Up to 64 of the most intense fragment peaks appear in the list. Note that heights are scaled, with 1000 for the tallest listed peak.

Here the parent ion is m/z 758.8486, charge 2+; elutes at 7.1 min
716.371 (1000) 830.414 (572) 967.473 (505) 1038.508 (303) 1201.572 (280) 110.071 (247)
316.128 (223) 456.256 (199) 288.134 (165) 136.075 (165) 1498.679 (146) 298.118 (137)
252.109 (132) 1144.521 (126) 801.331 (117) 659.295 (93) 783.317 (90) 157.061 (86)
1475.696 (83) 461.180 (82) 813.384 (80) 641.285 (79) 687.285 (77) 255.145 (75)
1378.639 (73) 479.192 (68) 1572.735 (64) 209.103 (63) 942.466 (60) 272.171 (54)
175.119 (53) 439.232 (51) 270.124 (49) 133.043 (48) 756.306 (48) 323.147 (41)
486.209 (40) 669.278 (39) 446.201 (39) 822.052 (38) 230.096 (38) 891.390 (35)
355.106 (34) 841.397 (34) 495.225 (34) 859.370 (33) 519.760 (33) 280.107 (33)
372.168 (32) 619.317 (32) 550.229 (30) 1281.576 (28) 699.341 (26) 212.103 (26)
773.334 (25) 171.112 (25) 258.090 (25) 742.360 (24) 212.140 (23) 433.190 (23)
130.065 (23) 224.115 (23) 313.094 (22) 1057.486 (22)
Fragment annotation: 110.071 imm H, 136.075 imm Y, 175.119 y1, 209.103 int AH, 212.103 int NP, 224.115 int HN-CO, 252.109 int HN, 255.145 y2-NH3, 272.171 y2, 288.134 a2, 298.118 b2-H2O, 316.128 b2, 323.147 int AHN, 372.168 int YAH, 439.232 y4-NH3, 456.256 y4, 461.180 b3-H2O, 479.192 b3, 486.209 int YAHN, 519.760 y9^2+, 550.229 b4, 619.317 y5, 659.295 a5, 669.278 b5-H2O, 687.285 b5, 699.341 y6-NH3, 716.371 y6, 773.334 a6, 783.317 b6-H2O, 801.331 b6, 813.384 y7-NH3, 830.414 y7, 967.473 y8, 1038.508 y9, 1201.572 y10
Call: EWYAHNPYPSPR
ID confidence: secure
Modifications: none | Calculated monoisotopic mass: 1515.6895 Da | Bonds covered: 9 of 11 | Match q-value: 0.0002 | Order not fixed by the main ion series: E1-W2, P9-S10

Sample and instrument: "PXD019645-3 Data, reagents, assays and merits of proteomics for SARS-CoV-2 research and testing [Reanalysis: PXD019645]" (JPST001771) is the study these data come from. Sample conditions: material: cells. For digestion, trypsin was used. MS/MS acquired on Orbitrap Fusion Lumos.